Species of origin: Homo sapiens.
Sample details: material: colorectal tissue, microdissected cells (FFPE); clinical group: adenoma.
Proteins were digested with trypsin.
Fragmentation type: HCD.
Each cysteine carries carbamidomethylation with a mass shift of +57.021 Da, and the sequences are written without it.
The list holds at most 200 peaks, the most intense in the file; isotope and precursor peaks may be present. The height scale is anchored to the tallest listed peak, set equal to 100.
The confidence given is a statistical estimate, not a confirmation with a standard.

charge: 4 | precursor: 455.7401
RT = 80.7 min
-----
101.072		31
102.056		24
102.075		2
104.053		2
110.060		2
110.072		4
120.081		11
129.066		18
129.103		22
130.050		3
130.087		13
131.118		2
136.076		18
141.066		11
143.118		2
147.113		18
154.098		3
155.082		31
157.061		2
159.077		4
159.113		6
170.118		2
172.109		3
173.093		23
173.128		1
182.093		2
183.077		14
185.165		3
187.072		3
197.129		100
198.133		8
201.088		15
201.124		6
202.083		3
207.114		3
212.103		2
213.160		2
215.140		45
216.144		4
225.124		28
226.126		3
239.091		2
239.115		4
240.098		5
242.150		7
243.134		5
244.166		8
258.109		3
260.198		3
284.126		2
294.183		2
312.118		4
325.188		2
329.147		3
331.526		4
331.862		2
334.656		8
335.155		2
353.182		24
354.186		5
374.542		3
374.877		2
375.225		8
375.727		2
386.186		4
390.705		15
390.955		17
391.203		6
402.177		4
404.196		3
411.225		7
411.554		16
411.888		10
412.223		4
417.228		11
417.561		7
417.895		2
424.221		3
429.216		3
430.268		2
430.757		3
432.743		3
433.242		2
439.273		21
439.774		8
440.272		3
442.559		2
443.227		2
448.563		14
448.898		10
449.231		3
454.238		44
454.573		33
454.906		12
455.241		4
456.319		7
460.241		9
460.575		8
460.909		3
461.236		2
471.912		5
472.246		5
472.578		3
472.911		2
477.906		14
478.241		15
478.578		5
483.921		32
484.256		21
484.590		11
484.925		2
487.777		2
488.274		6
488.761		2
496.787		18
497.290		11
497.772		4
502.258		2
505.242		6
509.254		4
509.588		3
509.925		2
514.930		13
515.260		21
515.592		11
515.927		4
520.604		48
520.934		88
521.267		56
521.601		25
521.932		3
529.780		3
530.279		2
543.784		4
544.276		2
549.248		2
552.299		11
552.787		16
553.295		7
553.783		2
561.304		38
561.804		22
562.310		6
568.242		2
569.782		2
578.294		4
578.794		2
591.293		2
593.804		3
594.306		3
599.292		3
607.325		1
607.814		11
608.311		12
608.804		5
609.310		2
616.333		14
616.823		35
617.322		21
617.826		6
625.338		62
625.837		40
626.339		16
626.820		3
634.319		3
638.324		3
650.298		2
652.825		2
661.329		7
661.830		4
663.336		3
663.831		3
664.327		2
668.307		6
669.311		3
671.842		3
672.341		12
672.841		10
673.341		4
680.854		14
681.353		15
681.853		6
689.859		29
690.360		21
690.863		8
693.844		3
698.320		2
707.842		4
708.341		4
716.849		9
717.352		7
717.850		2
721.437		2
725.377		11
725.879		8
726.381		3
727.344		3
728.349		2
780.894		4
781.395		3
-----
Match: ELQAEQEDRALRSFK 99%
Formula: C77H126N24O27 | Calculated mass: 1818.9224 Da | Precursor error: +4.9 ppm | Bond coverage: 10 of 14 | Precursor neutral mass: 1818.931 Da | Stretches of unproven order: E1-L2, A10-S13
Identified fragments: 625.338 y10²⁺, 215.140 a2, 625.837 y10²⁺+i, 561.304 y9²⁺, 616.823 y10-NH3²⁺, 483.921 y12³⁺, 101.072 imm Q, 689.859 y11²⁺, 225.124 b2-H2O, 102.056 a1, 353.182 b3-H2O, 173.093 internal-AE-CO, 129.103 y1-H2O, 561.804 y9²⁺+i, 484.256 y12³⁺+i, 617.322 y10-NH3²⁺+i, 690.360 y11²⁺+i, 439.273 y7²⁺, 147.113 y1, 496.787 y8²⁺, 626.339 y10²⁺+2i, 201.088 internal-AE, 681.353 y11-H2O²⁺+i, 616.333 y10-H2O²⁺, 680.854 y11-H2O²⁺, 183.077 internal-AE-H2O, 130.087 y1-NH3, 484.590 y12³⁺+2i, 552.299 y9-H2O²⁺, 417.228 y10³⁺, 725.377 y12²⁺, 120.081 imm F, 497.290 y8²⁺+i, 460.241 y11³⁺, 725.879 y12²⁺+i, 460.575 y11³⁺+i, 439.774 y7²⁺+i, 690.863 y11²⁺+2i, 417.561 y10³⁺+i, 242.150 internal-LQ, 562.310 y9²⁺+2i, 681.853 y11-H2O²⁺+2i, 488.274 y8-NH3²⁺, 617.826 y10-NH3²⁺+2i, 354.186 b3-H2O+i, 243.134 b2, 240.098 internal-EQ-H2O, 331.526 y8³⁺, 780.894 y13-NH3²⁺, 216.144 a2+i, 430.757 y7-NH3²⁺, 329.147 internal-QAE, 374.542 y9³⁺, 258.109 internal-EQ, 226.126 b2-H2O+i, 726.381 y12²⁺+2i, 440.272 y7²⁺+2i, 424.221 b4-H2O, 781.395 y13-NH3²⁺+i, 460.909 y11³⁺+2i, 331.862 y8³⁺+i, 484.925 y12³⁺+3i, 487.777 y8-H2O²⁺, 721.437 y6, 417.895 y10³⁺+2i, 430.268 y7-H2O²⁺, 374.877 y9³⁺+i, 294.183 y2, 102.075 imm Q+i